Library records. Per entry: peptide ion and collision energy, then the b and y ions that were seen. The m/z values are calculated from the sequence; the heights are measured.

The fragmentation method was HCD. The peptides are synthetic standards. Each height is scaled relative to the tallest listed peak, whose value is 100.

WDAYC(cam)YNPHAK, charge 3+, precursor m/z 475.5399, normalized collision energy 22
147.113 = 7 "y_1"
218.150 = 11 "y_2"
226.634 = 9 "y_4(2+)"
283.656 = 3 "y_5(2+)"
302.114 = 19 "b_2"
355.209 = 8 "y_3"
365.188 = 5 "y_6(2+)"
373.151 = 6 "b_3"
445.203 = 26 "y_7(2+)"
452.262 = 69 "y_4"
526.735 = 44 "y_8(2+)"
536.214 = 10 "b_4"
562.253 = 67 "y_9(2+)"
566.305 = 23 "y_5"
604.235 = 1 "b_9(2+)"
619.767 = 100 "y_10(2+)"
639.753 = 5 "b_10(2+)"
696.245 = 9 "b_5"
729.368 = 33 "y_6"
859.308 = 2 "b_6"
889.398 = 22 "y_7"
1052.462 = 4 "y_8"

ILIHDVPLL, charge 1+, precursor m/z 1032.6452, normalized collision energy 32
227.175 = 10 "b_2"
342.239 = 5 "y_3"
477.318 = 16 "b_4"
592.345 = 100 "b_5"
691.414 = 68 "b_6"
693.393 = 8 "y_6"
788.466 = 4 "b_7"
806.477 = 3 "y_7"
901.551 = 5 "b_8"

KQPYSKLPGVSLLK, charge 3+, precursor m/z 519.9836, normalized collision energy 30
147.113 = 20 "y_1"
187.144 = 2 "y_3(2+)"
257.161 = 11 "b_2"
260.197 = 6 "y_2"
357.231 = 70 "y_7(2+)"
366.706 = 2 "b_6(2+)"
373.281 = 2 "y_3"
413.773 = 5 "y_8(2+)"
423.248 = 16 "b_7(2+)"
460.313 = 5 "y_4"
471.774 = 2 "b_8(2+)"
517.277 = 2 "b_4"
521.337 = 2 "y_10(2+)"
559.381 = 3 "y_5"
593.335 = 3 "b_11(2+)"
602.869 = 4 "y_11(2+)"
604.309 = 8 "b_5"
616.403 = 13 "y_6"
649.877 = 4 "b_12(2+)"
651.395 = 66 "y_12(2+)"
706.419 = 10 "b_13(2+)"
713.456 = 100 "y_7"
715.424 = 4 "y_13(2+)"
732.404 = 17 "b_6"
826.540 = 10 "y_8"
845.488 = 8 "b_7"
1041.667 = 6 "y_10"

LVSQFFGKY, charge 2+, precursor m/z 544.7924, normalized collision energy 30
182.081 = 7 "y_1"
213.160 = 39 "b_2"
300.192 = 3 "b_3"
310.176 = 8 "y_2"
367.198 = 18 "y_3"
428.250 = 2 "b_4"
514.266 = 20 "y_4"
575.319 = 2 "b_5"
661.334 = 25 "y_5"
789.393 = 6 "y_6"
876.425 = 100 "y_7"
975.493 = 13 "y_8"

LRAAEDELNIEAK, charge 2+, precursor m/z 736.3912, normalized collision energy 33
147.113 = 43 "y_1"
218.150 = 80 "y_2"
270.192 = 6 "b_2"
341.230 = 2 "b_3"
347.193 = 25 "y_3"
393.193 = 7 "b_7(2+)"
412.267 = 2 "b_4"
449.735 = 9 "b_8(2+)"
460.277 = 9 "y_4"
506.757 = 22 "b_9(2+)"
541.309 = 9 "b_5"
563.299 = 14 "b_10(2+)"
574.320 = 7 "y_5"
627.820 = 5 "b_11(2+)"
656.336 = 36 "b_6"
679.849 = 2 "y_12(2+)"
687.404 = 4 "y_6"
785.379 = 48 "b_7"
816.446 = 8 "y_7"
898.463 = 32 "b_8"
931.473 = 3 "y_8"
1012.506 = 100 "b_9"
1060.516 = 2 "y_9"
1125.590 = 21 "b_10"
1131.553 = 3 "y_10"
1202.590 = 6 "y_11"
1254.632 = 60 "b_11"
1325.670 = 19 "b_12"

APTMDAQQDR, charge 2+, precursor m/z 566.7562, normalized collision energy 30
169.097 = 25 "b_2"
175.119 = 13 "y_1"
270.145 = 19 "b_3"
290.146 = 4 "y_2"
401.185 = 4 "b_4"
418.204 = 10 "y_3"
432.187 = 3 "y_7(2+)"
482.711 = 5 "y_8(2+)"
516.212 = 7 "b_5"
531.238 = 100 "y_9(2+)"
546.263 = 15 "y_4"
587.249 = 2 "b_6"
617.300 = 40 "y_5"
715.308 = 4 "b_7"
732.327 = 66 "y_6"
863.368 = 58 "y_7"
958.393 = 2 "b_9"
964.415 = 79 "y_8"
1061.468 = 5 "y_9"

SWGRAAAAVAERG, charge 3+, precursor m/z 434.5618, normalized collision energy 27
216.614 = 2 "y_4(2+)"
232.140 = 3 "y_2"
266.148 = 7 "y_5(2+)"
274.119 = 8 "b_2"
301.666 = 2 "y_6(2+)"
315.161 = 3 "b_6(2+)"
337.185 = 2 "y_7(2+)"
350.680 = 5 "b_7(2+)"
361.183 = 11 "y_3"
372.704 = 2 "y_8(2+)"
386.198 = 5 "b_8(2+)"
432.220 = 72 "y_4"
486.273 = 2 "y_10(2+)"
487.241 = 1 "b_4"
514.783 = 100 "y_11(2+)"
531.289 = 31 "y_5"
558.278 = 2 "b_5"
602.326 = 16 "y_6"
607.823 = 13 "y_12(2+)"
629.315 = 7 "b_6"
673.363 = 6 "y_7"
700.353 = 18 "b_7"
744.400 = 2 "y_8"
771.390 = 33 "b_8"
815.437 = 2 "y_9"
870.458 = 2 "b_9"

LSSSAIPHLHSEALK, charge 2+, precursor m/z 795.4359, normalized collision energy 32
147.113 = 8 "y_1"
201.123 = 6 "b_2"
260.197 = 5 "y_2"
331.234 = 4 "y_3"
446.225 = 21 "b_5"
460.277 = 2 "y_4"
467.759 = 5 "y_8(2+)"
516.285 = 18 "y_9(2+)"
547.309 = 7 "y_5"
559.309 = 3 "b_6"
572.827 = 3 "y_10(2+)"
630.323 = 2 "b_12(2+)"
651.862 = 2 "y_12(2+)"
665.841 = 5 "b_13(2+)"
684.367 = 17 "y_6"
695.378 = 2 "y_13(2+)"
738.894 = 3 "y_14(2+)"
793.420 = 3 "b_8"
797.452 = 12 "y_7"
906.504 = 2 "b_9"
934.510 = 7 "y_8"
1031.563 = 100 "y_9"
1043.563 = 2 "b_10"
1144.647 = 6 "y_10"
1215.684 = 3 "y_11"
1259.638 = 2 "b_12"
1302.716 = 2 "y_12"
1330.675 = 3 "b_13"
1389.749 = 3 "y_13"
1443.759 = 1 "b_14"

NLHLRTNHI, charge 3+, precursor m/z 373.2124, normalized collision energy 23
132.102 = 11 "y_1"
228.134 = 6 "b_2"
269.161 = 2 "y_2"
320.680 = 5 "y_5(2+)"
365.193 = 3 "b_3"
377.222 = 22 "y_6(2+)"
425.238 = 3 "b_7(2+)"
445.751 = 100 "y_7(2+)"
493.768 = 20 "b_8(2+)"
502.293 = 30 "y_8(2+)"
640.353 = 3 "y_5"
753.437 = 6 "y_6"
849.469 = 8 "b_7"

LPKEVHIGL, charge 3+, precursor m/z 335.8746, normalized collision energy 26
132.102 = 14 "y_1"
189.123 = 16 "y_2"
211.144 = 2 "b_2"
302.207 = 8 "y_3"
352.708 = 44 "b_6(2+)"
398.240 = 10 "y_7(2+)"
409.250 = 3 "b_7(2+)"
437.761 = 17 "b_8(2+)"
439.266 = 15 "y_4"
446.766 = 100 "y_8(2+)"
538.335 = 7 "y_5"
667.377 = 26 "y_6"
704.409 = 24 "b_6"
795.472 = 30 "y_7"